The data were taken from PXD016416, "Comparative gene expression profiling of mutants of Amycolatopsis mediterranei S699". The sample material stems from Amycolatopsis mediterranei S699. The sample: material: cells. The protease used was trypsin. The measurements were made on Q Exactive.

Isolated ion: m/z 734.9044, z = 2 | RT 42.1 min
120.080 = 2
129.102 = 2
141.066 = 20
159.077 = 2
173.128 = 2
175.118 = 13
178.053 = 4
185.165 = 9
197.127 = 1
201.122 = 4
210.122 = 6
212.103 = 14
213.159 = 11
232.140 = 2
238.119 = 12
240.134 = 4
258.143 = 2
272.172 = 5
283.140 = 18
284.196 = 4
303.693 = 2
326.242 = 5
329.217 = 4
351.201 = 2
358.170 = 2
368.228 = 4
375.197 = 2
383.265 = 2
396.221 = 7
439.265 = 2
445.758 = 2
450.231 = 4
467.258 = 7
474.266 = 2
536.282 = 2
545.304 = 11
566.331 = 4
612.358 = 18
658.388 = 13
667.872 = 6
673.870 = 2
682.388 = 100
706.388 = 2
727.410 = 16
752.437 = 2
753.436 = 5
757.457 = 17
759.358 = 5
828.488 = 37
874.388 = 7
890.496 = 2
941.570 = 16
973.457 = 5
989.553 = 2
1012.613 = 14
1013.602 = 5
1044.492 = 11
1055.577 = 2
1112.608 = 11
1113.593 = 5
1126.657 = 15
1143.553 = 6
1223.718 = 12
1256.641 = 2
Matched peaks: 175.118 y1; 213.159 b2; 1044.492 y10; 185.165 a2; 874.388 y8; 1143.553 y11; 326.242 b3; 272.172 y2; 973.457 y9; 759.358 y7; 1256.641 y12
Leading candidate: LVIVAVDAETGEPR - 90%
Mass error: +0.6 ppm
Share of listed intensity explained: 15%
Cleavages seen: 8 of 13
Organism: Amycolatopsis mediterranei
Observed mass: 1467.794 Da
Order not shown by the fragments: L1-V2, A8-E12